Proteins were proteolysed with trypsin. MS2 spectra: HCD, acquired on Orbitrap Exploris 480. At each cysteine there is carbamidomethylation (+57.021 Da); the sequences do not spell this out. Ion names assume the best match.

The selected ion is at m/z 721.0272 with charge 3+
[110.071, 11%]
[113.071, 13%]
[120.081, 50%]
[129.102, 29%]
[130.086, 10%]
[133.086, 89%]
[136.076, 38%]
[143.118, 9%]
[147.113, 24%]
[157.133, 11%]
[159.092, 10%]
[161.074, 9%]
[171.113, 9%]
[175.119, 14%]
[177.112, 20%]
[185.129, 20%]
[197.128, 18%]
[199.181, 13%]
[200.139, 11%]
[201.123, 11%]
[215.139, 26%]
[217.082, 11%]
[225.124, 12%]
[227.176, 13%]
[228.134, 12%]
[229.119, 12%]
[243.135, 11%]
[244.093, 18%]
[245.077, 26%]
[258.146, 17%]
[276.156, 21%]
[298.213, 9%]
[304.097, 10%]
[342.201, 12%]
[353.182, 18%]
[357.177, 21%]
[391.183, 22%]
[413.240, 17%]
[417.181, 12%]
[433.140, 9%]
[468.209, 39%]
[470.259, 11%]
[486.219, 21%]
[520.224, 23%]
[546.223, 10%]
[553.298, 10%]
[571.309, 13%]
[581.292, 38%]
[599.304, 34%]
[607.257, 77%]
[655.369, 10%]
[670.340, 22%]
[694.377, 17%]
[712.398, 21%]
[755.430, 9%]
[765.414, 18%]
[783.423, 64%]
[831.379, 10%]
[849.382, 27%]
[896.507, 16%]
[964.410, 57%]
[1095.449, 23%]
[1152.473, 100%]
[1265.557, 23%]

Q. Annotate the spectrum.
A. y1+ 147.11; y2+ 276.16; y3+ 391.18; y4+ 520.22; y5+ 607.26; y7+ 849.38; y8+ 964.41; y9+ 1095.45; y10+ 1152.47; y11+ 1265.56; b2+ 243.14; b4+ 486.22; b5+ 599.30; b7+ 783.42; b8+ 896.51; y1-H2O+ 129.10; y1-NH3+ 130.09; y2-H2O+ 258.15; y7-H2O+ 831.38; b2-H2O+ 225.12; b3-H2O+ 353.18; b4-H2O+ 468.21; b5-H2O+ 581.29; b6-H2O+ 694.38; b7-H2O+ 765.41; a2+ 215.14; a5+ 571.31; a7+ 755.43; internal LG-CO 143.12; internal IA-CO 157.13; internal LG 171.11; internal IA 185.13; internal II-CO 199.18; internal LS 201.12; internal SE 217.08; internal II 227.18; internal DI 229.12; internal QD 244.09; internal DE 245.08; internal IIA 298.21; internal GMD 304.10; internal DII 342.20; internal LQD 357.18; internal DIIA 413.24; internal LGMD 417.18; internal GMDE 433.14; internal LQDI 470.26

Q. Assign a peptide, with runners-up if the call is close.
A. ELQDIIAILGMDELSEDEK [0.99]

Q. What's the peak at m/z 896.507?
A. The peak at m/z 896.507 is the ion b8+, which here means the first 8 residues (ELQDIIAI), charge 1+.